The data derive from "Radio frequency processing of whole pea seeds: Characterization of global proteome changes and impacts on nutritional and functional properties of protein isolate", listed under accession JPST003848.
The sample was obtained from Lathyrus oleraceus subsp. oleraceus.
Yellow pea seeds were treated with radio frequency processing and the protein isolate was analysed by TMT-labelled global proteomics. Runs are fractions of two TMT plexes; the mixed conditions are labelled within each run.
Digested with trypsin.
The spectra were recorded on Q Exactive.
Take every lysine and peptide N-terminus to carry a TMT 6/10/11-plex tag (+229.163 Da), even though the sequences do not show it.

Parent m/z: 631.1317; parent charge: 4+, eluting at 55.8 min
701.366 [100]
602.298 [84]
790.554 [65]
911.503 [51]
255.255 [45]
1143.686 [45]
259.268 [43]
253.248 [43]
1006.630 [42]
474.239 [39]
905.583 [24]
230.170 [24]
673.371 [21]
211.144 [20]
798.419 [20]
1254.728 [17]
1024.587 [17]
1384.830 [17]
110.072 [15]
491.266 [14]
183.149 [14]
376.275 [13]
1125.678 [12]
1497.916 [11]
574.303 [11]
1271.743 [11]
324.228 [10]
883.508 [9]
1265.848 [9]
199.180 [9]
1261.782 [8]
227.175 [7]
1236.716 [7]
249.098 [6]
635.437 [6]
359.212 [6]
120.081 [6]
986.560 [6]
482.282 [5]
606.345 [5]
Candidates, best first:
#1 EDQVPLIIIQHTDGKK [0.99]
Modifications: only the fixed ones
Formula: C105[13C]12H196N25[15N]3O32
Monoisotopic mass: 2520.4884 Da
Share of listed intensity explained: 78%
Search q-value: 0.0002
Stretches of unproven order: G14-K15
Interpreted peaks: 110.07 immonium H | 183.15 int. PL-CO | 199.18 int. LI-CO | 211.14 int. PL | 227.18 int. LI | 230.17 tag ion | 324.23 int. PLI | 359.21 b1 | 376.28 y1 | 474.24 b2 | 574.30 a3 | 602.30 b3 | 673.37 a4 | 701.37 b4 | 790.55 y3 | 798.42 b5 | 883.51 a6 | 905.58 y4 | 911.50 b6 | 1006.63 y5 | 1024.59 b7 | 1125.68 y6-H2O | 1143.69 y6 | 1254.73 y7-NH3 | 1271.74 y7 | 1384.83 y8 | 1497.92 y9